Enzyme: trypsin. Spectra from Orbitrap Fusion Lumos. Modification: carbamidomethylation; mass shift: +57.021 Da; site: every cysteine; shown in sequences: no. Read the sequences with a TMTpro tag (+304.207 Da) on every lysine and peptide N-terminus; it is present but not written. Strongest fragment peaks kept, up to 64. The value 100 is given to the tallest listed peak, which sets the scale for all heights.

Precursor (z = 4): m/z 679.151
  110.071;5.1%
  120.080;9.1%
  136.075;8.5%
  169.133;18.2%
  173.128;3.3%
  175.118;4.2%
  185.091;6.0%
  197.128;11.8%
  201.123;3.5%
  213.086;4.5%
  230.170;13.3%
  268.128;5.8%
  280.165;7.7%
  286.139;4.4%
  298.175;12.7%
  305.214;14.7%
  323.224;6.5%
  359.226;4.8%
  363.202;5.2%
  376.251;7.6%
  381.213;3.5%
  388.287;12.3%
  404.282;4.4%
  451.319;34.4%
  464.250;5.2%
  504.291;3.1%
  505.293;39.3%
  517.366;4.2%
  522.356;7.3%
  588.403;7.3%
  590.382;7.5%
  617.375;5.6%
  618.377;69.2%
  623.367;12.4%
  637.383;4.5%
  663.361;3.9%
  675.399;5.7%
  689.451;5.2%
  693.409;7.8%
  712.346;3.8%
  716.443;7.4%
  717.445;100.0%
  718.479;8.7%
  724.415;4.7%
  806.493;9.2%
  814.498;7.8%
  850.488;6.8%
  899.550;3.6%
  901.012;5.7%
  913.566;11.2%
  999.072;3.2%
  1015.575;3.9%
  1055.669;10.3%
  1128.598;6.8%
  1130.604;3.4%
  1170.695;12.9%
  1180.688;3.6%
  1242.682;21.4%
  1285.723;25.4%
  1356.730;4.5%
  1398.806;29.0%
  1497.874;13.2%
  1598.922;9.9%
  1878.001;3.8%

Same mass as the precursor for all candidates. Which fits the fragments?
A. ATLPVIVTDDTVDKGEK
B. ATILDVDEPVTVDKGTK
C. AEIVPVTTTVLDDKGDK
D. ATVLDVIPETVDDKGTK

The answer is C. b and y ions matched in the spectrum: 4 for A, 3 for B, 17 for C and 4 for D.

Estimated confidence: 0.99
Annotated peaks:
mz,ion
451.319,y1
623.367,y3
1055.669,y4
1170.695,y5
1285.723,y6
1398.806,y7
1497.874,y8
1598.922,y9
850.488,y10(2+)
901.012,y11(2+)
999.072,y13(2+)
376.251,b1
505.293,b2
618.377,b3
717.445,b4
814.498,b5
913.566,b6
590.382,a3
689.451,a4
169.133,internal-VP-CO
173.128,internal-VT-CO
197.128,internal-VP
201.123,internal-VT
280.165,internal-PVT-H2O
298.175,internal-PVT
663.361,internal-DDK
305.214,intact tag